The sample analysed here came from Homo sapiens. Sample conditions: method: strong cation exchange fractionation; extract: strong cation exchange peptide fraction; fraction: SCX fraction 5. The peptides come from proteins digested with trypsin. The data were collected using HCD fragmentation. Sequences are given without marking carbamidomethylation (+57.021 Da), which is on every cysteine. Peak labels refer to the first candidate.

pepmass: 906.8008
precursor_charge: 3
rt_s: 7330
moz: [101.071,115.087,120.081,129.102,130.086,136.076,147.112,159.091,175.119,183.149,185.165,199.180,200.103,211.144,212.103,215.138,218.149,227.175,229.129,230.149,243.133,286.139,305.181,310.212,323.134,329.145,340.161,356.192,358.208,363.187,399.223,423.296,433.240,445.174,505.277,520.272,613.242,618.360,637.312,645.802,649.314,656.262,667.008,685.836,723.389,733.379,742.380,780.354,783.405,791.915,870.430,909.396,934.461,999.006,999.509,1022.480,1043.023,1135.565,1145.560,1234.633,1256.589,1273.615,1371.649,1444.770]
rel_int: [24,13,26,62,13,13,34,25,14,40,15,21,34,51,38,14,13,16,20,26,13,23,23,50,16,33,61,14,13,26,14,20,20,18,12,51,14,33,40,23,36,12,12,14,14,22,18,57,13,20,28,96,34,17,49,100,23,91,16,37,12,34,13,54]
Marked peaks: 147.112 = y1 +K, 218.149 = y2 +A, 305.181 = y3 +S, 433.240 = y5 +GA, 520.272 = y6 +S, 649.314 = y7 +E, 780.354 = y8 +M, 909.396 = y9 +E, 1022.480 = y10 +L, 1135.565 = y11 +I, 1234.633 = y12 +V, 1444.770 = y14 +PL, 230.149 = b2 +TK, 358.208 = b3 +Q, 505.277 = b4 +F, 618.360 = b5 +I, 934.461 = b8 +DSN, 1145.560 = b10 +PN, 1273.615 = b11 +Q, 637.312 = b11²⁺, 685.836 = b12²⁺ +P, 742.380 = b13²⁺ +L, 791.915 = b14²⁺ +V, 129.102 = y1-H2O, 130.086 = y1-NH3, 1256.589 = b11-NH3, 783.405 = b14-NH3²⁺, 183.149 = int PL-CO, 199.180 = int IL-CO, 211.144 = int PL, 212.103 = int NP, 215.138 = int LE-CO, 227.175 = int IL, 243.133 = int LE, 310.212 = int PLV, 340.161 = int PNQ, 423.296 = int PLVI, 101.071 = Q immonium, 120.081 = F immonium
Proposed peptide: TKQFIDSNPNQPLVILEMESGASAK picked at isotope +1 (confidence 90%)
Mods: none
Protein match: Alanine--tRNA ligase, cytoplasmic (AARS1, P49588)
Location: 845-869
Taxon: Homo sapiens
Precursor neutral mass: 2717.381 Da (M+1 peak)
Order taken from the database: T1-K2, D6-N8, P9-N10, G21-A22